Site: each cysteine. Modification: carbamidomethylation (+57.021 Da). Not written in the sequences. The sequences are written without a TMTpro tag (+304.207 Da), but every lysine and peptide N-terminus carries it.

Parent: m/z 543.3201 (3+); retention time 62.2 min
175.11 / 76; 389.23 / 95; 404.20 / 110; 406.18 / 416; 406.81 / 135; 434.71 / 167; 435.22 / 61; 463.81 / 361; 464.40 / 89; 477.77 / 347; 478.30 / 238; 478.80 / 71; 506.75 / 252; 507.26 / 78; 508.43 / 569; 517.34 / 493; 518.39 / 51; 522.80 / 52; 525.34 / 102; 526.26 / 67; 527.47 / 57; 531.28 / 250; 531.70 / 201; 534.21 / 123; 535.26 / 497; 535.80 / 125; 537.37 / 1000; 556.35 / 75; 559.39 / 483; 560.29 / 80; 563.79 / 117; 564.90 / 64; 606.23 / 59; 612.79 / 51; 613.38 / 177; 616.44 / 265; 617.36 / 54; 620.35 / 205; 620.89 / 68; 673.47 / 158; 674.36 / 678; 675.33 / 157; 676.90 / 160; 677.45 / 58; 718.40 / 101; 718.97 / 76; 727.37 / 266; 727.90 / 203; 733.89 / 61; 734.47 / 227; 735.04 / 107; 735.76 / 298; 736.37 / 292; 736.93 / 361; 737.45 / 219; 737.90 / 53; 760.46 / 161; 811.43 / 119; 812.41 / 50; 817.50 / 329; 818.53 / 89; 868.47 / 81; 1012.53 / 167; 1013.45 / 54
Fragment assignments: 175.11 -> y1 | 389.23 -> y3 | 559.39 -> y5 | 674.36 -> y6 | 811.43 -> y7 | 406.18 -> y7++ | 868.47 -> y8 | 434.71 -> y8++ | 1012.53 -> y10 | 506.75 -> y10++ | 556.35 -> y11++ | 612.79 -> y12++ | 404.20 -> b1 | 517.34 -> b2 | 616.44 -> b3 | 673.47 -> b4 | 760.46 -> b5 | 817.50 -> b6 | 477.77 -> b7++ | 535.26 -> b8++ | 563.79 -> b9++ | 620.35 -> b10++ | 676.90 -> b11++ | 727.37 -> b12++ | 718.40 -> b12-H2O++ | 537.37 -> prec-H2O+++ | 518.39 -> b2 iso1 | 560.29 -> y5 iso1 | 617.36 -> b3 iso1 | 675.33 -> y6 iso1 | 812.41 -> y7 iso1 | 818.53 -> b6 iso1 | 1013.45 -> y10 iso1
Ranked matches:
* VLVGSGHDGLITR (confidence 99%)
Molecular formula: C65[13C]7H123N19[15N]2O21 | Precursor mass error: +0.4 ppm | Bonds covered: 12 of 12 | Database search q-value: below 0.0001 | Protein match: Dihydrolipoamide acetyltransferase component of pyruvate dehydrogenase complex (KY5_4122, A0A291QBG0) | Position in protein: 188-200 | Organism: Streptomyces formicae | Residues whose order the peaks leave open: none

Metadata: Species sampled: Streptomyces formicae. Recorded for this sample: material: whole-cell biomass; medium: SFM agar; time: 5 days growth. Protease for the digest: trypsin. Which instrument and fragmentation? Orbitrap Eclipse and CID. Fragment tolerance: 0.5 m/z.